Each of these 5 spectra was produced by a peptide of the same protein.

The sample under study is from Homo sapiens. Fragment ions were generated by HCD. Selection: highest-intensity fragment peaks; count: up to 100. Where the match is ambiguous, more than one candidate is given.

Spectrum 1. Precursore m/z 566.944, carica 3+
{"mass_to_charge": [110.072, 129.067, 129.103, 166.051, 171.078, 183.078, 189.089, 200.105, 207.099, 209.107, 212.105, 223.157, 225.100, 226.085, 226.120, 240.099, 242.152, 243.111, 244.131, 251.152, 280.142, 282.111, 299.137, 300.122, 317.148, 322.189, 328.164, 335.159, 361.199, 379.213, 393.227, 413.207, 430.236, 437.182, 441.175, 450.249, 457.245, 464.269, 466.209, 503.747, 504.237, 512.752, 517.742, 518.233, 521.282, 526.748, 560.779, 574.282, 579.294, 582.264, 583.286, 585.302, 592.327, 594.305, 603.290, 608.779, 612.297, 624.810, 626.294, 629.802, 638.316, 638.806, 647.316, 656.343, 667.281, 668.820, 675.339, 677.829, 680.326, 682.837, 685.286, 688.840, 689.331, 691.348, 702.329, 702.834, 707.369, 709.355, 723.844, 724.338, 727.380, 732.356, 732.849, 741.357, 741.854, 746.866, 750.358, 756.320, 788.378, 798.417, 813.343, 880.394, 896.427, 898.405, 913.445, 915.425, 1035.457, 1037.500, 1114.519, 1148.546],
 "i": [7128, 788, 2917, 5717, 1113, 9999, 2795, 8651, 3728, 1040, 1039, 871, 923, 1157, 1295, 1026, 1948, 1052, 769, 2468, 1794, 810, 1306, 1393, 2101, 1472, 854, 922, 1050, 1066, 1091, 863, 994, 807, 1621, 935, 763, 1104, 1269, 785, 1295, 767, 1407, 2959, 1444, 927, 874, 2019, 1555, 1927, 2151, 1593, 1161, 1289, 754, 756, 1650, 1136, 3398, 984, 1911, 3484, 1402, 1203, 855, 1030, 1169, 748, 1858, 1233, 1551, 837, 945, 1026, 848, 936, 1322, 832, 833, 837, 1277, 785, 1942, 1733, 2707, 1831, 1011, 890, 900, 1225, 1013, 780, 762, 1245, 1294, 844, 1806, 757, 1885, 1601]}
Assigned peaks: 110.07 -> imm H, 183.08 -> b2-17, 189.09 -> y2-18, 200.11 -> b2, 207.10 -> y2, 280.14 -> int AAH, 317.15 -> y3-18, 322.19 -> int AHL, 328.16 -> b3, 335.16 -> y3, 379.21 -> int HLQ, 393.23 -> int AAHL, 430.24 -> y4-18, 450.25 -> int AHLQ, 585.30 -> y5, 626.29 -> b12^2+, 656.34 -> y6, 682.84 -> b13^2+, 727.38 -> y7, 741.36 -> y14-18^2+, 741.85 -> y14-17^2+, 746.87 -> b14^2+, 750.36 -> y14^2+, 788.38 -> b15-18^2+, 798.42 -> y8, 913.45 -> y9, 1114.52 -> b11
Best hit: AQQNTDKDAAAHLQTS [almost certain]

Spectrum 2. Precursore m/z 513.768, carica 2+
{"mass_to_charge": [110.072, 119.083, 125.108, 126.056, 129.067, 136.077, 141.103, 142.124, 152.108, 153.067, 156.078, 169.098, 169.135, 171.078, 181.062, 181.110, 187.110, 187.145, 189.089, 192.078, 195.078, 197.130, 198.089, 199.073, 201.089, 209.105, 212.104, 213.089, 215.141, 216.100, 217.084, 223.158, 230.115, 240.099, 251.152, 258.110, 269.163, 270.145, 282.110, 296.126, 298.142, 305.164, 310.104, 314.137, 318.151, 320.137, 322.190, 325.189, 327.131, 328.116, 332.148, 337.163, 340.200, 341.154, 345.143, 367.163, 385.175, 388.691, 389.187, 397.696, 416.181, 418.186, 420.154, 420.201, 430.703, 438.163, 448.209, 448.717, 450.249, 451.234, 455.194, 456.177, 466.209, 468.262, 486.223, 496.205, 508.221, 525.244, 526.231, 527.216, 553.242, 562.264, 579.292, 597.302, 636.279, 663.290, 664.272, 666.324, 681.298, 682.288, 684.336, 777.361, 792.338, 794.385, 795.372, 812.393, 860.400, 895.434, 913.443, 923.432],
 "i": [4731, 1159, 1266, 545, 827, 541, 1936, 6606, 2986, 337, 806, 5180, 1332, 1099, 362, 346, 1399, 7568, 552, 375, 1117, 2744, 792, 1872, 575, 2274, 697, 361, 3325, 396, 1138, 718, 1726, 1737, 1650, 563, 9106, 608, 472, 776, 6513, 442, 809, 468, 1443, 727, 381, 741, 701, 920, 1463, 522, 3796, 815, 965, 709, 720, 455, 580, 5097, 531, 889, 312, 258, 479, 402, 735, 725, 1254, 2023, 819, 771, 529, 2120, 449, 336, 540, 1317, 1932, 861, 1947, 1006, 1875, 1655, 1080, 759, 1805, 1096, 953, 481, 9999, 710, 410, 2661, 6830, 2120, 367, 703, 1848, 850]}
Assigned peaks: 110.07 -> imm H, 181.11 -> int AH-28, 187.15 -> a2, 189.09 -> int SE-28, 197.13 -> b2-18, 198.09 -> int QS-18, 199.07 -> int SE-18, 209.11 -> int AH, 212.10 -> int TQ-18, 215.14 -> b2, 216.10 -> int QS, 217.08 -> int SE, 230.12 -> int TQ, 240.10 -> int EQ-18, 251.15 -> y2-18, 258.11 -> int EQ, 269.16 -> y2, 322.19 -> y3-18, 325.19 -> b3-18, 327.13 -> int QSE-18, 337.16 -> int QAH, 340.20 -> y3, 345.14 -> int QSE, 397.70 -> y7-18^2+, 416.18 -> int SEQA, 448.72 -> y8-17^2+, 450.25 -> y4-18, 451.23 -> y4-17, 466.21 -> int EQAH, 468.26 -> y4, 579.29 -> y5-18, 597.30 -> y5, 666.32 -> y6-18, 684.34 -> y6, 794.39 -> y7-18, 795.37 -> y7-17, 812.39 -> y7, 895.43 -> b8, 913.44 -> y8
Best hit: LTQSEQAHL [almost certain]

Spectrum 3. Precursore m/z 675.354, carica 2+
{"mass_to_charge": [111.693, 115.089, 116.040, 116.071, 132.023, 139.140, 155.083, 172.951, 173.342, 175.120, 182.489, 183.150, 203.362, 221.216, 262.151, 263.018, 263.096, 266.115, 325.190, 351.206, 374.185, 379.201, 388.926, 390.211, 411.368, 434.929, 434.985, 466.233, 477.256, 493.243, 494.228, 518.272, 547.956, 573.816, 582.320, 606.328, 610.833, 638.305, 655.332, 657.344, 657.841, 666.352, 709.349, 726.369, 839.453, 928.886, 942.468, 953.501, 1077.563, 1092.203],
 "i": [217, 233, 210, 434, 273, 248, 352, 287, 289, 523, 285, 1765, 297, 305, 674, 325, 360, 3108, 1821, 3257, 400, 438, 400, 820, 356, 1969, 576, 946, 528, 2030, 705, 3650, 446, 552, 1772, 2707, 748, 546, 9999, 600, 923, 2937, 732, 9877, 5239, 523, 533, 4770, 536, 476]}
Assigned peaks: 155.08 -> int GP, 175.12 -> y1, 262.15 -> y2, 266.12 -> b3-18, 325.19 -> int PLN, 379.20 -> b4-18, 390.21 -> y3, 477.26 -> y8^2+, 493.24 -> b5-18, 494.23 -> b5-17, 518.27 -> y4, 582.32 -> y10^2+, 606.33 -> b6-18, 610.83 -> y11^2+, 638.31 -> y5-17, 655.33 -> y5, 666.35 -> precursor-18^2+, 709.35 -> y6-17, 726.37 -> y6, 839.45 -> y7, 953.50 -> y8
Best hit: EGPLNLAHQQSR [almost certain]

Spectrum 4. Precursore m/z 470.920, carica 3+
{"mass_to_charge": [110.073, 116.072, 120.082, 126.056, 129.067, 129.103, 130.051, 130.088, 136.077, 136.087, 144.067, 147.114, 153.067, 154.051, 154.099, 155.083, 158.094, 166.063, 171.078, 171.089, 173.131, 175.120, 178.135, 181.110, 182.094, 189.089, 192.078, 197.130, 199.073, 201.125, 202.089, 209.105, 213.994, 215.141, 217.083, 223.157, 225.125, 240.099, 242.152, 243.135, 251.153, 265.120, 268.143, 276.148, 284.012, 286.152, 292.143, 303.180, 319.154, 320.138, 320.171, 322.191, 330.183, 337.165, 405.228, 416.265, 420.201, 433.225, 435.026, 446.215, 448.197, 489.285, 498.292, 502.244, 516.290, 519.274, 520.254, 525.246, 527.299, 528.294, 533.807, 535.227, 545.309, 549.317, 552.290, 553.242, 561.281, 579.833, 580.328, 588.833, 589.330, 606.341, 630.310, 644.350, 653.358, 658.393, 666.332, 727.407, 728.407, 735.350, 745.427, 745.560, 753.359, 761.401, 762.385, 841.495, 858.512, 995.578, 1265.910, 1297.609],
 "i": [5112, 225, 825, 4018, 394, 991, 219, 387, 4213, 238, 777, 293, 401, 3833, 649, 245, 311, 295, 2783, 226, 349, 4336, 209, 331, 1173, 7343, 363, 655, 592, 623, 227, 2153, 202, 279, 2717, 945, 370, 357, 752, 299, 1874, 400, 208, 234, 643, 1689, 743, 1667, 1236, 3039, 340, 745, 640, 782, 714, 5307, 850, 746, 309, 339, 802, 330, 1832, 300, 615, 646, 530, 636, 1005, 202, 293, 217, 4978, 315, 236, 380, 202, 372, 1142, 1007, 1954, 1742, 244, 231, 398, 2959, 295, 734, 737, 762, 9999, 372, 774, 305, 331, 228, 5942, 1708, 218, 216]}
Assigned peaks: 110.07 -> imm H, 158.09 -> y1-17, 173.13 -> int LS-28, 175.12 -> y1, 181.11 -> int AH-28, 189.09 -> a2, 199.07 -> b2-18, 201.13 -> int LS, 209.11 -> int AH, 215.14 -> int LE-28, 217.08 -> b2, 223.16 -> int HL-28, 225.13 -> int LE-18, 242.15 -> int LQ, 243.14 -> int LE, 251.15 -> int HL, 286.15 -> y2-17, 303.18 -> y2, 322.19 -> int AHL, 337.17 -> int QAH, 416.27 -> y3, 489.29 -> y8-18^2+, 498.29 -> y8^2+, 525.25 -> a5, 527.30 -> y4-18, 533.81 -> y9^2+, 535.23 -> b5-18, 545.31 -> y4, 553.24 -> b5, 588.83 -> y10-18^2+, 589.33 -> y10-17^2+, 653.36 -> y11-18^2+, 658.39 -> y5, 666.33 -> b6, 728.41 -> y6-17, 735.35 -> b7-18, 745.43 -> y6, 753.36 -> b7, 858.51 -> y7, 995.58 -> y8
Best hit: SEQAHLSLELQR [almost certain]

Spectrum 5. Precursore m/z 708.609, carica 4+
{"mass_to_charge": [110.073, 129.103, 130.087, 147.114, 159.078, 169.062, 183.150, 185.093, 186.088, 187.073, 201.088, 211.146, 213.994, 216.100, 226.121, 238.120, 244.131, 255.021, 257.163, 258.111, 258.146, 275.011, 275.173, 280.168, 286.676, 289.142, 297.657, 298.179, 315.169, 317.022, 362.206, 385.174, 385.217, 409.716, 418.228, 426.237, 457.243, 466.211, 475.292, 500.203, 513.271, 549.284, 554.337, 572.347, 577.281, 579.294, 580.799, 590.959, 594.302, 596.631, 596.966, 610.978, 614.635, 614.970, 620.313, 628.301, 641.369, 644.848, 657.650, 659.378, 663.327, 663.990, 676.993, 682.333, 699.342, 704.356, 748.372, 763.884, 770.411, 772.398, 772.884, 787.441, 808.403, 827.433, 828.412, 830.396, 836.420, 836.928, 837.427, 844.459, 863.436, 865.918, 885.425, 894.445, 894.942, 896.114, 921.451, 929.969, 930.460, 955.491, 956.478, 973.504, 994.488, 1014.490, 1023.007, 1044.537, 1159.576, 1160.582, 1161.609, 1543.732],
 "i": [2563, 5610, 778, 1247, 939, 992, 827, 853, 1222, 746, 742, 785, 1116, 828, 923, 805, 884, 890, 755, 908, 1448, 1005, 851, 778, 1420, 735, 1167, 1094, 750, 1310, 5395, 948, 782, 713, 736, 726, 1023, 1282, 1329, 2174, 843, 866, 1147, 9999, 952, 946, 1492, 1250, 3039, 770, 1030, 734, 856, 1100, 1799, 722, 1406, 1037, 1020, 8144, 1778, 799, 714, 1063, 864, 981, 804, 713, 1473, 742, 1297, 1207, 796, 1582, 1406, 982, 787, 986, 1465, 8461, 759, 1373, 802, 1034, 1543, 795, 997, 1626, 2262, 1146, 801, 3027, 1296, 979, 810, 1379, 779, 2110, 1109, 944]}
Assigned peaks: 110.07 -> imm H, 129.10 -> y1-18, 130.09 -> y1-17, 147.11 -> y1, 159.08 -> int SA, 183.15 -> int PL-28, 185.09 -> b4-17^2+, 186.09 -> int GQ, 187.07 -> int DA, 201.09 -> int AE, 211.15 -> int PL, 216.10 -> int QS, 226.12 -> b2-18, 244.13 -> b2, 257.16 -> y2-18, 258.11 -> int DAA, 258.15 -> y2-17, 275.17 -> y2, 280.17 -> int SPL-18, 286.68 -> y5^2+, 289.14 -> b6-17^2+, 297.66 -> b6^2+, 298.18 -> int SPL, 315.17 -> b3, 362.21 -> y3, 385.17 -> int PSAE, 385.22 -> y7-18^2+, 409.72 -> b8-17^2+, 418.23 -> b8^2+, 426.24 -> int QSPL, 457.24 -> b5, 475.29 -> y4, 500.20 -> int PSAED, 554.34 -> y5-18, 572.35 -> y5, 577.28 -> b6-17, 580.80 -> b11^2+, 594.30 -> b6, 596.63 -> b17^3+, 596.97 -> b17^3+ M+1, 620.31 -> b18^3+, 641.37 -> y6-18, 644.85 -> b12^2+, 659.38 -> y6, 663.33 -> b19^3+, 682.33 -> b20^3+, 704.36 -> precursor-17^4+, 770.41 -> y7-17, 787.44 -> y7, 827.43 -> y8-17, 828.41 -> b16-17^2+, 836.42 -> y16^2+, 836.93 -> b16^2+, 837.43 -> b16^2+ M+1, 844.46 -> y8, 863.44 -> y25^3+, 894.45 -> b17^2+, 894.94 -> b17^2+ M+1, 921.45 -> b18-17^2+, 929.97 -> b18^2+, 955.49 -> y9-18, 956.48 -> y9-17, 973.50 -> y9, 994.49 -> b19^2+, 1014.49 -> b20-17^2+, 1023.01 -> b20^2+, 1044.54 -> y10, 1159.58 -> y11, 1160.58 -> b11, 1543.73 -> y15
Best hit: KDAAAHLQTSHKPSAEDAEGQSPLSQK [almost certain]

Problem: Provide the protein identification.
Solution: Nuclear receptor-binding factor 2 (NRBF2, Q96F24).

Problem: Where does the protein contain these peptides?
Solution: EGPLNLAHQQSR (5-16), LTQSEQAHL (47-55), SEQAHLSLELQR (50-61), AQQNTDKDAAAHLQTS (86-101), KDAAAHLQTSHKPSAEDAEGQSPLSQK (92-118).

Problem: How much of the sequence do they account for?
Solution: 60 out of 287 residues (21%).